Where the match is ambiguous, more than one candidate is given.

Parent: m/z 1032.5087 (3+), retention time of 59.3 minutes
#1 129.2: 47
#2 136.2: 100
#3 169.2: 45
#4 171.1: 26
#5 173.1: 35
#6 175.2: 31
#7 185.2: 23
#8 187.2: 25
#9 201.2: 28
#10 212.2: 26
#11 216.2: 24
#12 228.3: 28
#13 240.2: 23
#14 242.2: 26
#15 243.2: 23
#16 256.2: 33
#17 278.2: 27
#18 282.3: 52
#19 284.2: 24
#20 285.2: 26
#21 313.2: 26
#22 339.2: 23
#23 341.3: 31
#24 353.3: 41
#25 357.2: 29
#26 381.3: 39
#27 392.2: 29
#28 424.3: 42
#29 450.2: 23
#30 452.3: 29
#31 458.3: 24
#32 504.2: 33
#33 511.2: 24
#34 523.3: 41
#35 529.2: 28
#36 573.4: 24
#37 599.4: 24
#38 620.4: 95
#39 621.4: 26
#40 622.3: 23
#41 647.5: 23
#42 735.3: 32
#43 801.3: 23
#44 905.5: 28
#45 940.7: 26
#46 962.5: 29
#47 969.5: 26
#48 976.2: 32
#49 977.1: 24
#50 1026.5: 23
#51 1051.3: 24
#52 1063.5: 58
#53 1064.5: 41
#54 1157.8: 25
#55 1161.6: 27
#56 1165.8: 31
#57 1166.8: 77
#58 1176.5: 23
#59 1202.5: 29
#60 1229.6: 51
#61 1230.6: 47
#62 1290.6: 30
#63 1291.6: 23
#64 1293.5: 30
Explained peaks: b2 at 173.1 | y1 at 175.2 | b3-H2O at 212.2 | b4-H2O at 313.2 | b6-H2O at 529.2 | b12++ at 573.4 | y5 at 620.4 | y5 isotope at 621.4 | y6 at 735.3 | y17++ at 940.7 | y8 at 962.5 | y18++ at 976.2 | precursor-H2O+++ at 1026.5 | y9 at 1063.5 | y9 isotope at 1064.5 | y22++ at 1165.8 | y10 at 1176.5 | b25-H2O++ at 1229.6 | y11 at 1290.6 | y11 isotope at 1291.6
Peptide candidates:
#1 ATGTSEM(ox)APALVAAFGGKENITNLDAC(cam)ITR [strong, 90%]
PTMs: oxidation on M7 and carbamidomethylation on C27
Calculated mass: 3094.5063 Da
Error: -0.7 ppm
Share of listed intensity explained: 33%
Protein match: PTS system glucose-specific EIICB component (ptsG, P69788)
Taxon: Escherichia coli
Precursor neutral mass: 3094.504 Da

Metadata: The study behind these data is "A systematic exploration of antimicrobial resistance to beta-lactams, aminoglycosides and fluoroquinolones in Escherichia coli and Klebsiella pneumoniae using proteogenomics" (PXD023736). Biological source: Escherichia coli. Sample details: material: cell pellet; medium: Mueller-Hinton II broth; time: overnight culture. Cleavage enzyme: trypsin. Instrument: Orbitrap Fusion Lumos (fragmentation by HCD). Fragment masses are of low resolution, good to about 0.5 m/z.